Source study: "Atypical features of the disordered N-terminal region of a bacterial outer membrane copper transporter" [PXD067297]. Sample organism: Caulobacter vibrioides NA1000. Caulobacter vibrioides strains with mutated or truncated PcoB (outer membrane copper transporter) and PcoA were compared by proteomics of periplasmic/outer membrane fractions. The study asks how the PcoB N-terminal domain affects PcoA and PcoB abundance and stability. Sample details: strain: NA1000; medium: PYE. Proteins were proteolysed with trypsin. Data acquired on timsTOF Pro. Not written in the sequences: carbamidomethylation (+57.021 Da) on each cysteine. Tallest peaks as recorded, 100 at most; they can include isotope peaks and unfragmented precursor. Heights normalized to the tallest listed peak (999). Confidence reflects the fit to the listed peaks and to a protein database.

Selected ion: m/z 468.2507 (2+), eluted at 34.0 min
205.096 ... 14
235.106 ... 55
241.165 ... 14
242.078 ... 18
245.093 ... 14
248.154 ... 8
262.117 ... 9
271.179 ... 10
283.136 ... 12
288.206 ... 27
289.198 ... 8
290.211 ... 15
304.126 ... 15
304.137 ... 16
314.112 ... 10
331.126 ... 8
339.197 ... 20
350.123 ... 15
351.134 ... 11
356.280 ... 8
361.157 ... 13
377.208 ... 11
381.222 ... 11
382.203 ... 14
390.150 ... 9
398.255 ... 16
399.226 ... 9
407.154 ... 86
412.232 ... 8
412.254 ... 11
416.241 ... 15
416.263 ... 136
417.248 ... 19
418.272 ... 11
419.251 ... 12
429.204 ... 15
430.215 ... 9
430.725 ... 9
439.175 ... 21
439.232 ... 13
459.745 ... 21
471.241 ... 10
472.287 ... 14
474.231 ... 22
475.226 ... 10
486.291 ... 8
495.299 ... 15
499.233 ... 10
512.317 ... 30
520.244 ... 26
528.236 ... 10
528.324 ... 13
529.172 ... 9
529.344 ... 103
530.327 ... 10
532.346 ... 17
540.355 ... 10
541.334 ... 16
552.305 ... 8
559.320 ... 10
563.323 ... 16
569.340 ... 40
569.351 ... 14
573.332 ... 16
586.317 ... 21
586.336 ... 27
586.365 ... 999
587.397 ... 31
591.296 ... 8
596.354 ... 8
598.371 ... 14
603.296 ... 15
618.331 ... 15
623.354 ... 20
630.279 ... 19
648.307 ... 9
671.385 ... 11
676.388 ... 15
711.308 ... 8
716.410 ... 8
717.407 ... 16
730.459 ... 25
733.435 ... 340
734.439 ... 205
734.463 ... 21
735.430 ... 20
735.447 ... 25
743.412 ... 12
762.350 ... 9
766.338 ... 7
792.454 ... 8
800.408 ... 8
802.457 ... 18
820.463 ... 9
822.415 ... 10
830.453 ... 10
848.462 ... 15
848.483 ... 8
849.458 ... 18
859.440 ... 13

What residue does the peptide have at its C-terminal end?
That is arginine (R).

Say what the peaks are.
y2 +LR (288.206), y3 +Q (416.263), y4 +L (529.344), y5 +G (586.365), y6 +F (733.435), y7 +D (848.462), b4 (407.154), b5 +L (520.244), b6 +Q (648.307), y2-NH3 (271.179), y4-NH3 (512.317), y5-NH3 (569.340), y6-NH3 (716.410), y7-H2O (830.453), b6-H2O (630.279), precursor-NH3++ (459.745), internal FG (205.096), internal GLQL (412.254), y6 isotope (734.439), y6 2nd isotope (735.447)

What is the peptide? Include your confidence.
1) SDFGLQLR (prob. 0.99)

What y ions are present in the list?
y2, y3, y4, y5, y6 and y7.